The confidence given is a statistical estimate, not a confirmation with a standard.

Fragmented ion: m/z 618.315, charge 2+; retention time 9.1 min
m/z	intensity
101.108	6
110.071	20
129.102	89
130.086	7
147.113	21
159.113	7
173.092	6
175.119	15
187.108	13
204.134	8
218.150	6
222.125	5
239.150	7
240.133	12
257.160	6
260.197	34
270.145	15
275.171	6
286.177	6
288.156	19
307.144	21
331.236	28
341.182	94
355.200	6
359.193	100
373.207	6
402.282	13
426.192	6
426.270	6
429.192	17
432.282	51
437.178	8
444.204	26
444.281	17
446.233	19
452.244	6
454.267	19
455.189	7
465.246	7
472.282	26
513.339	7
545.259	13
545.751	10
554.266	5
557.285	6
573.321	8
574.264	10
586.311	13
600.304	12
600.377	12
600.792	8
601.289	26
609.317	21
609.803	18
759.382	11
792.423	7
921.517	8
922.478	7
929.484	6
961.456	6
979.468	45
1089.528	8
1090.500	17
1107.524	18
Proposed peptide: KQGYTTIHCGK (confidence 99%)
Intensity explained: 38%
Organism: Akkermansia muciniphila
Observed mass: 1234.615 Da
Residues the ladder does not order: G3-Y4
Matched peaks: {"147.113": "y1 +K", "204.134": "y2 +G", "307.144": "y3 +C", "444.204": "y4 +H", "557.285": "y5 +I", "759.382": "y7 +TT", "979.468": "y9 +GY", "1107.524": "y10 +Q", "554.266": "y10(2+)", "257.160": "b2 +KQ", "792.423": "b7", "929.484": "b8 +H", "465.246": "b8(2+)", "545.259": "b10(2+) +CG", "129.102": "y1-H2O", "130.086": "y1-NH3", "187.108": "y2-NH3", "426.192": "y4-H2O", "961.456": "y9-H2O", "1090.500": "y10-NH3", "545.751": "y10-NH3(2+)", "239.150": "b2-H2O", "240.133": "b2-NH3", "101.108": "a1", "609.803": "precursor-NH3(2+)", "110.071": "immonium H"}

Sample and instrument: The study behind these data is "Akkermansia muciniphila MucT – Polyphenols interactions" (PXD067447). The analysed material came from Akkermansia muciniphila ATCC BAA-835. The sample: strain: MucT (ATCC BAA-835); material: cells; medium: basal medium; treatment: vehicle control; time: 21 h. Digestion enzyme: trypsin. Spectra were recorded on Orbitrap Exploris 480 using HCD fragmentation.